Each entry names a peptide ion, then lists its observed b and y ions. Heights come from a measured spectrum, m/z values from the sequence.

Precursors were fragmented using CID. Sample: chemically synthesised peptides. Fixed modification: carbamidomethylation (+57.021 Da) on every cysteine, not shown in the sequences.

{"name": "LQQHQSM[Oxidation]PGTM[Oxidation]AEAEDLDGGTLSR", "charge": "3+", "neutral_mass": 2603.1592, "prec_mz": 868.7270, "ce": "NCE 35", "ms2": [[262.151,3,"y2"],[375.235,3,"y3"],[467.235,2,"y9^2"],[476.283,4,"y4"],[507.267,2,"b4"],[512.237,2,"b9^2"],[531.757,1,"y10^2"],[533.304,19,"y5"],[562.761,5,"b10^2"],[567.275,2,"y11^2"],[590.326,26,"y6"],[631.797,2,"y12^2"],[635.326,6,"b5"],[636.279,10,"b11^2"],[667.315,2,"y13^2"],[671.798,9,"b12^2"],[705.353,100,"y7"],[722.358,9,"b6"],[736.319,29,"b13^2"],[740.833,7,"y14^2"],[771.837,19,"b14^2"],[791.357,4,"y15^2"],[818.437,42,"y8"],[819.867,17,"y16^2"],[836.359,54,"b15^2"],[893.872,26,"b16^2"],[933.464,50,"y9"],[941.911,34,"y18^2"],[950.414,56,"b17^2"],[966.446,2,"b8"],[985.427,3,"y19^2"],[1007.928,12,"b18^2"],[1023.468,5,"b9"],[1036.438,18,"b19^2"],[1049.457,4,"y20^2"],[1062.506,35,"y10"],[1064.949,8,"b20^2"],[1115.473,8,"b21^2"],[1117.986,4,"y21^2"],[1124.515,6,"b10"],[1133.543,40,"y11"],[1172.015,12,"b22^2"],[1182.016,4,"y22^2"],[1215.531,4,"b23^2"],[1246.045,2,"y23^2"],[1262.586,14,"y12"],[1271.551,4,"b11"],[1333.623,13,"y13"],[1342.588,2,"b12"],[1471.630,1,"b13"],[1480.658,2,"y14"]]}

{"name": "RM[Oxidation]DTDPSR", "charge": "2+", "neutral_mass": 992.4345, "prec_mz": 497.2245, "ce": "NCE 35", "ms2": [[175.119,10,"y1"],[237.619,2,"y4^2"],[262.151,6,"y2"],[288.143,12,"y5^2"],[304.144,2,"b2"],[359.204,100,"y3"],[410.169,6,"b7^2"],[419.171,92,"b3"],[474.231,17,"y4"],[575.278,6,"y5"],[635.245,21,"b5"],[690.305,19,"y6"],[732.298,2,"b6"],[819.330,4,"b7"],[837.341,6,"y7"]]}

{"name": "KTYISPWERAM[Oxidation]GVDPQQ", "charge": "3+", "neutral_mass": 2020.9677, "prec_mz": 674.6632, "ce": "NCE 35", "ms2": [[372.188,7,"y3"],[487.215,6,"y4"],[581.306,1,"b9^2"],[593.329,1,"b5"],[616.825,2,"b10^2"],[643.305,2,"y6"],[666.804,3,"y11^2"],[690.382,3,"b6"],[758.846,1,"y13^2"],[768.387,28,"b13^2"],[825.901,57,"b14^2"],[874.427,5,"b15^2"],[938.457,100,"b16^2"],[947.444,1,"y16^2"]]}

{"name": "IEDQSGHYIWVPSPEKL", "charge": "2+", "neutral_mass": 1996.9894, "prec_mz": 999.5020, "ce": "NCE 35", "ms2": [[486.219,24,"b4"],[573.251,6,"b5"],[670.377,80,"y6"],[684.869,1,"y11^2"],[756.859,2,"b13^2"],[767.332,9,"b7"],[769.445,31,"y7"],[805.386,6,"b14^2"],[820.925,7,"y14^2"],[869.907,3,"b15^2"],[878.439,28,"y15^2"],[930.395,21,"b8"],[933.955,2,"b16^2"],[942.960,14,"y16^2"],[955.525,26,"y8"],[1043.479,27,"b9"],[1068.609,14,"y9"],[1229.559,34,"b10"],[1231.672,19,"y10"],[1328.627,100,"b11"],[1368.731,6,"y11"],[1425.753,9,"y12"],[1512.785,12,"y13"],[1738.807,3,"b15"]]}

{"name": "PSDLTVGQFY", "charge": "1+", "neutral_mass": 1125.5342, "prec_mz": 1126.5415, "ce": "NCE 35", "ms2": [[329.150,2,"y2"],[413.203,19,"b4"],[457.208,1,"y3"],[514.230,17,"y4"],[613.298,64,"y5"],[670.341,8,"b7"],[714.346,20,"y6"],[798.399,65,"b8"],[827.430,7,"y7"],[942.457,3,"y8"],[945.468,100,"b9"]]}

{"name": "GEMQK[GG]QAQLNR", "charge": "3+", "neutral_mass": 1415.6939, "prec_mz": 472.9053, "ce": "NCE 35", "ms2": [[175.119,1,"y1"],[187.071,11,"b2"],[265.656,3,"y4^2"],[289.162,10,"y2"],[301.174,7,"y5^2"],[318.112,6,"b3"],[344.658,3,"b5^2"],[365.204,10,"y6^2"],[402.246,30,"y3"],[408.687,15,"b6^2"],[444.206,17,"b7^2"],[446.170,8,"b4"],[486.273,25,"y7^2"],[508.235,12,"b8^2"],[530.305,33,"y4"],[550.302,25,"y8^2"],[564.777,6,"b9^2"],[601.342,23,"y5"],[615.822,100,"y9^2"],[621.798,1,"b10^2"],[688.308,7,"b5"],[729.400,3,"y6"],[816.367,4,"b6"],[887.404,2,"b7"]]}

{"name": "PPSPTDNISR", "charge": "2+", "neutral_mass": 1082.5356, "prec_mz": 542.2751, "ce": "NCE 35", "ms2": [[175.119,5,"y1"],[195.113,8,"b2"],[262.151,6,"y2"],[282.145,17,"b3"],[302.656,1,"y5^2"],[353.180,2,"y6^2"],[375.235,5,"y3"],[379.198,2,"b4"],[401.706,80,"y7^2"],[445.222,19,"y8^2"],[480.245,5,"b5"],[489.278,83,"y4"],[493.749,71,"y9^2"],[595.272,57,"b6"],[604.305,12,"y5"],[705.353,18,"y6"],[709.315,4,"b7"],[802.405,100,"y7"],[822.399,6,"b8"],[889.437,41,"y8"],[909.431,5,"b9"],[986.490,40,"y9"]]}

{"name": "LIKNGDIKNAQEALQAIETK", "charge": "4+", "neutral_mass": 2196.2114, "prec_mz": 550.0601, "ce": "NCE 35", "ms2": [[227.175,2,"b2"],[245.647,2,"y4^2"],[248.160,6,"y2"],[281.166,2,"y5^2"],[345.195,9,"y6^2"],[355.270,1,"b3"],[356.545,2,"b10^3"],[377.203,8,"y3"],[377.727,3,"b7^2"],[399.231,2,"b11^3"],[401.737,7,"y7^2"],[437.256,3,"y8^2"],[441.774,5,"b8^2"],[442.245,7,"b12^3"],[465.925,30,"b13^3"],[469.313,3,"b4"],[481.932,3,"y13^3"],[490.287,23,"y4"],[498.795,5,"b9^2"],[501.777,4,"y9^2"],[503.619,39,"b14^3"],[519.626,3,"y14^3"],[526.335,5,"b5"],[534.314,14,"b10^2"],[557.969,1,"y15^3"],[561.324,37,"y5"],[565.806,2,"y10^2"],[569.984,27,"b16^3"],[576.976,2,"y16^3"],[598.343,8,"b11^2"],[601.325,3,"y11^2"],[607.679,2,"b17^3"],[614.990,2,"y17^3"],[641.362,4,"b6"],[650.693,6,"b18^3"],[657.688,10,"y18^3"],[658.346,7,"y12^2"],[662.865,14,"b12^2"],[684.376,6,"b19^3"],[689.383,37,"y6"],[695.383,5,"y19^3"],[698.383,100,"b13^2"],[722.394,3,"y13^2"],[754.925,37,"b14^2"],[802.467,5,"y7"],[818.954,13,"b15^2"],[854.473,9,"b16^2"],[873.504,1,"y8"]]}

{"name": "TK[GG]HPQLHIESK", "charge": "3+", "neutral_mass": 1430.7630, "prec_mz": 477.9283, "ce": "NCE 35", "ms2": [[147.113,3,"y1"],[234.145,52,"y2"],[238.639,1,"y4^2"],[241.130,2,"b3^2"],[307.169,6,"y5^2"],[344.193,33,"b2"],[353.685,9,"b5^2"],[363.187,9,"y3"],[363.711,4,"y6^2"],[410.227,10,"b6^2"],[481.252,4,"b3"],[535.299,36,"b8^2"],[544.796,100,"y9^2"],[578.305,23,"b4"],[599.820,86,"b9^2"],[613.330,18,"y5"],[643.336,19,"b10^2"],[665.865,5,"y10^2"],[706.363,2,"b5"],[726.414,22,"y6"],[819.447,3,"b6"],[854.473,4,"y7"],[951.526,5,"y8"]]}

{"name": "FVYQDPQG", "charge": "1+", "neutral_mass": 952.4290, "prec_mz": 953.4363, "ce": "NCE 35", "ms2": [[301.151,25,"y3"],[410.207,6,"b3"],[416.178,19,"y4"],[538.266,6,"b4"],[544.236,13,"y5"],[653.293,100,"b5"],[707.299,33,"y6"],[750.346,4,"b6"],[806.368,1,"y7"],[878.404,29,"b7"]]}

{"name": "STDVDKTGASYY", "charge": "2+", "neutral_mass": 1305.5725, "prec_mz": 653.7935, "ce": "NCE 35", "ms2": [[189.087,3,"b2"],[304.114,28,"b3"],[345.145,37,"y2"],[402.690,1,"b8^2"],[403.182,34,"b4"],[432.177,19,"y3"],[481.725,4,"b10^2"],[503.214,6,"y4"],[518.209,35,"b5"],[559.754,6,"y10^2"],[560.235,16,"y5"],[563.257,100,"b11^2"],[610.278,3,"y11^2"],[646.304,1,"b6"],[661.283,12,"y6"],[747.352,18,"b7"],[789.378,24,"y7"],[804.373,11,"b8"],[875.411,52,"b9"],[904.405,97,"y8"],[962.443,54,"b10"],[1003.473,22,"y9"],[1118.500,43,"y10"],[1125.506,45,"b11"]]}

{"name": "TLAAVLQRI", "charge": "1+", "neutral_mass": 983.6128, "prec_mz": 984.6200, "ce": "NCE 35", "ms2": [[286.176,2,"b3"],[288.203,1,"y2"],[357.213,8,"b4"],[416.262,4,"y3"],[456.282,16,"b5"],[529.346,6,"y4"],[569.366,15,"b6"],[628.414,5,"y5"],[697.424,7,"b7"],[699.451,7,"y6"],[770.488,11,"y7"],[853.525,100,"b8"],[883.572,5,"y8"]]}

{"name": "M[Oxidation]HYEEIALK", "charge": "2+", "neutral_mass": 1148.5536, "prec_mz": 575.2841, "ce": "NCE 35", "ms2": [[222.663,2,"y4^2"],[260.197,7,"y2"],[285.102,27,"b2"],[331.234,10,"y3"],[444.318,16,"y4"],[445.689,4,"b7^2"],[448.165,15,"b3"],[501.766,16,"y8^2"],[702.403,31,"y6"],[706.250,14,"b5"],[819.334,11,"b6"],[865.467,100,"y7"],[890.371,24,"b7"],[1002.525,7,"y8"],[1003.455,22,"b8"]]}